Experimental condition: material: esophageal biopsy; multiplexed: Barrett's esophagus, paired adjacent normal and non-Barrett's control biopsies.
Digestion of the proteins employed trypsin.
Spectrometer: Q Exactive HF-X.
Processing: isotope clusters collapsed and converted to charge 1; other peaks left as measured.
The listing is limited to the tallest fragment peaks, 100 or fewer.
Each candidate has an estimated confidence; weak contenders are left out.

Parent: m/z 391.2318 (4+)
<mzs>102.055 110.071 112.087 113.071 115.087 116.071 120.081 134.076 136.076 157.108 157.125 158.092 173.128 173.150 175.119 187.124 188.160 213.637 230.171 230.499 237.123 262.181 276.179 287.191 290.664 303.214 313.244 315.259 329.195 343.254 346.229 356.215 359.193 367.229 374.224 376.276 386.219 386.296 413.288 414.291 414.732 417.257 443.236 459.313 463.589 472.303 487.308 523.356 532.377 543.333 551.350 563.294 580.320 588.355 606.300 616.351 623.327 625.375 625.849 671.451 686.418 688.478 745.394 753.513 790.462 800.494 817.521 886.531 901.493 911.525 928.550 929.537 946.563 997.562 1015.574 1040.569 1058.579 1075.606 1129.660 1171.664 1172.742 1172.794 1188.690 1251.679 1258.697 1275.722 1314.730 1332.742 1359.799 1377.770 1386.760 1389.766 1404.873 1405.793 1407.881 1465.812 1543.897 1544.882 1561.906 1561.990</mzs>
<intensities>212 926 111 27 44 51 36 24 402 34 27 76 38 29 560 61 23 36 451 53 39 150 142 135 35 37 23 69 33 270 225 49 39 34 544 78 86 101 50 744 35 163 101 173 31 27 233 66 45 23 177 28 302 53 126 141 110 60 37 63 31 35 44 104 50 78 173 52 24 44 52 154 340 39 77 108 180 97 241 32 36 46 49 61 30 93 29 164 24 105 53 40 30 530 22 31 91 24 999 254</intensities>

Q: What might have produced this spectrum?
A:
- [TMT6plex]-GSLEEEK[TMT6plex]RR [confident]

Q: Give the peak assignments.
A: 102.055: E immonium, 112.087: R-NH3 immonium, 157.108: y1-H2O, 158.092: y1-NH3, 175.119: y1, 230.171: whole tag, 287.191: b1, 346.229: a2, 356.215: b2-H2O, 374.224: b2, 459.313: a3, 487.308: b3, 588.355: a4, 616.351: b4, 671.451: y3-NH3, 688.478: y3, 745.394: b5, 800.494: y4-NH3, 817.521: y4, 928.550: y5-H2O, 929.537: y5-NH3, 946.563: y5, 1058.579: y6-NH3, 1075.606: y6, 1171.664: y7-NH3, 1188.690: y7, 1258.697: y8-NH3, 1275.722: y8, 1561.906: p

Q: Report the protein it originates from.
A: Nuclear mitotic apparatus protein 1 (NUMA1, Q14980), residues 716 to 724.

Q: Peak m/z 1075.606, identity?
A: m/z 1075.606 is assigned as y6, that is, the last 6 residues (EEEKRR), charge 1+.